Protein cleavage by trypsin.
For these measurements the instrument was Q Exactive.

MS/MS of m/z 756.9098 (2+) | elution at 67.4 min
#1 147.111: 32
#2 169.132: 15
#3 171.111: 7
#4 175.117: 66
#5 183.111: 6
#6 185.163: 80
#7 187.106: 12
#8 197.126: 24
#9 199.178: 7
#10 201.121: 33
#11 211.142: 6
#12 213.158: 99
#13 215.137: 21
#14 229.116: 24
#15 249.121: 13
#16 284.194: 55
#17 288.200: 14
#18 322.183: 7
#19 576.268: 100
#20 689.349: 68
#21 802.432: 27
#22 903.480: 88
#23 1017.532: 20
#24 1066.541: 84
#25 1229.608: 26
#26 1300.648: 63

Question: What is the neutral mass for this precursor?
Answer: A neutral mass of 1511.805 Da follows from (m/z − 1.00728) × 2.

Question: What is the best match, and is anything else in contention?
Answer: LVAYYTLIGASGQ[+0.9840]R [probable, 95%]

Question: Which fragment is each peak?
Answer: y_1 (175.117); y_6 (576.268); y_7 (689.349); y_8 (802.432); y_9 (903.480); y_10 (1066.541); y_11 (1229.608); y_12 (1300.648); b_2 (213.158); b_3 (284.194); a_2 (185.163); int(VA) (171.111); int(TL-H2O) (197.126); int(TL) (215.137)

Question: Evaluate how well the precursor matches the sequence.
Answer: Error +4.4 ppm vs. calculated m/z 756.9065.

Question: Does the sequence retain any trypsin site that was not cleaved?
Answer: There are none.